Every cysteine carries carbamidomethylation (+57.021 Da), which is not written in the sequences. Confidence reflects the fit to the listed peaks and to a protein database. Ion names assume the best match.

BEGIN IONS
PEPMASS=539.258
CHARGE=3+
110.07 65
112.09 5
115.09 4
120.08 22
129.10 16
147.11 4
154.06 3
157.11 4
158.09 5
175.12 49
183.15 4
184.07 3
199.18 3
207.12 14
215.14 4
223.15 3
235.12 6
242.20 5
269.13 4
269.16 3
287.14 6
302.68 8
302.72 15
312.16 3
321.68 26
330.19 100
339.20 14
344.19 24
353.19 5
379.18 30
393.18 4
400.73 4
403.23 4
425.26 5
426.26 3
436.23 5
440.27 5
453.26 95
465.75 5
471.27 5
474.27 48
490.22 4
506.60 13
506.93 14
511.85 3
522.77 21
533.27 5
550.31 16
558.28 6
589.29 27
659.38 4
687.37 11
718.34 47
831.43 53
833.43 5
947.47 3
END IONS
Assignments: y1 175.12 | y3 403.23 | y4 474.27 | y5 589.29 | y6 718.34 | y7 831.43 | y9^2 533.27 | b6^2 393.18 | y1-18 157.11 | y1-17 158.09 | y2-17 287.14 | b4-98 453.26 | b5-98 550.31 | b6-98 687.37 | b6-98^2 344.19 | b7-98^2 400.73 | b9-98^2 522.77 | b10-98^2 558.28 | a2 242.20 | parent-98^3 506.60 | int PH-28 207.12 | int PH 235.12 | imm H 110.07 | imm R-17 112.09 | parent-98^3 isotope 506.93
Proposed sequence: RIS(ph)NPHLEDAVER [0.99]
Modifications: phosphorylation on S3; Calculated monoisotopic mass: 1614.7515 Da; Bond coverage: 7 of 12; Source protein: Mannitol-1-phosphate 5-dehydrogenase (NCU07318, Q7SA44); Residues: 289-301; Taxon: Neurospora crassa; Neutral mass: 1614.752 Da

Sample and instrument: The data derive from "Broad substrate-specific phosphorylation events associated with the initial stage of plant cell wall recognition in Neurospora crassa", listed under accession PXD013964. Species sampled: Neurospora crassa. Sample conditions: strain: FGSC 2489; genotype: wild type; medium: Vogel's salts, pre-grown on 2% sucrose; treatment: glucomannodextrins; dose: 2 mM; time: 2 minute; extract: IMAC phosphopeptide enrichment. enzyme=trypsin. Acquisition instrument: Q Exactive.